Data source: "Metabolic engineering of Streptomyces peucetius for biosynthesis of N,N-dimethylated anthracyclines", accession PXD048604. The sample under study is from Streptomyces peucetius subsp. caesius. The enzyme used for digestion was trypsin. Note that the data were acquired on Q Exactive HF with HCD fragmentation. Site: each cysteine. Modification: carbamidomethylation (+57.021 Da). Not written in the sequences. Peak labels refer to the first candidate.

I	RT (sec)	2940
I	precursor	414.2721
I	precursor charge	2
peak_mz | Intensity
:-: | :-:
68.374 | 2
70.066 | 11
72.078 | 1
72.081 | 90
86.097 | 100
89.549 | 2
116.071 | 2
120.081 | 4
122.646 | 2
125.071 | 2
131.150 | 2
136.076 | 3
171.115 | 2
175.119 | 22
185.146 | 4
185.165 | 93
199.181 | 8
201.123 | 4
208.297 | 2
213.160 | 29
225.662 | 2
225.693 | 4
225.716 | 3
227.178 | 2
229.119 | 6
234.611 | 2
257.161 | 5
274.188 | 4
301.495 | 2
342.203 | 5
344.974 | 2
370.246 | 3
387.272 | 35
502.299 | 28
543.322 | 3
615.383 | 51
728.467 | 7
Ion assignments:
- 175.119: y1
- 274.188: y2
- 387.272: y3
- 502.299: y4
- 615.383: y5
- 728.467: y6
- 213.160: b2
- 257.161: y2-17
- 370.246: y3-17
- 185.165: a2
- 199.181: int(LL-28)
- 201.123: int(LD-28)
- 227.178: int(LL)
- 229.119: int(LD)
- 342.203: int(LLD)
- 72.081: imm. V
- 86.097: imm. L/I
Best candidate: VLLDLVR [0.99]
Mods: none
Molecular formula: C38H70N10O10
Measured neutral mass: 826.530 Da
Stretches of unproven order: none